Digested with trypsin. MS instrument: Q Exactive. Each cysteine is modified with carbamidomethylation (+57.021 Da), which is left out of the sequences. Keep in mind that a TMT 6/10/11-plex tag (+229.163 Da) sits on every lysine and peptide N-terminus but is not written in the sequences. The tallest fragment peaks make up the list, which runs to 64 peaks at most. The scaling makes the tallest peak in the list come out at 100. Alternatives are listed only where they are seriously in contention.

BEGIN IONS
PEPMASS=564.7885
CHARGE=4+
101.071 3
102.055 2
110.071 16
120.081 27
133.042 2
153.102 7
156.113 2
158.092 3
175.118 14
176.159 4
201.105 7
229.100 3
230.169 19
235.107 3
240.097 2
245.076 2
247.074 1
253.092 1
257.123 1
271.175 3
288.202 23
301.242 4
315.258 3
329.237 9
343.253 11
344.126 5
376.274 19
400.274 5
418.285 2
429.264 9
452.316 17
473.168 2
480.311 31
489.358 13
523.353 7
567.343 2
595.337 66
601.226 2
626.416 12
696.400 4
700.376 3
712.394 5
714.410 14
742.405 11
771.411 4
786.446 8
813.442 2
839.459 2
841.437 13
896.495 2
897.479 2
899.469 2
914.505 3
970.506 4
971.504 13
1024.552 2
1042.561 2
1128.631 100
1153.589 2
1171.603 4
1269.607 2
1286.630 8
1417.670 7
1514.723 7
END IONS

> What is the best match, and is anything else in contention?
LHDFPMDEQQCHLK
Match confidence: almost certain, 99%

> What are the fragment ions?
101.071 (imm Q), 102.055 (imm E), 110.071 (imm H), 120.081 (imm F), 133.042 (imm C(cam)), 201.105 (PM-CO internal), 229.100 (PM internal), 230.169 (cleaved tag), 245.076 (DE internal), 247.074 (MD internal), 253.092 (HD internal), 257.123 (QQ internal), 315.258 (a1), 343.253 (b1), 344.126 (PMD internal), 376.274 (y1), 452.316 (a2), 473.168 (PMDE internal), 480.311 (b2), 489.358 (y2), 567.343 (a3), 595.337 (b3), 601.226 (PMDEQ internal), 626.416 (y3), 714.410 (a4), 742.405 (b4), 786.446 (y4), 839.459 (b5), 897.479 (y5-NH3), 914.505 (y5), 970.506 (b6), 1042.561 (y6), 1153.589 (y7-H2O), 1171.603 (y7), 1269.607 (y8-NH3), 1286.630 (y8), 1417.670 (y9), 1514.723 (y10)

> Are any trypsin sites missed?
No missed sites.

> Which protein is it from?
Uncharacterized protein (NEMVEDRAFT_v1g114291, A7SDF0), residues 79 to 92.

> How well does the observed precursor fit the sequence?
With a calculated m/z of 564.7881, the error comes to +0.7 ppm.

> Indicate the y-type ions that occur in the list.
y1, y2, y3, y4, y5, y6, y7, y8, y9 and y10.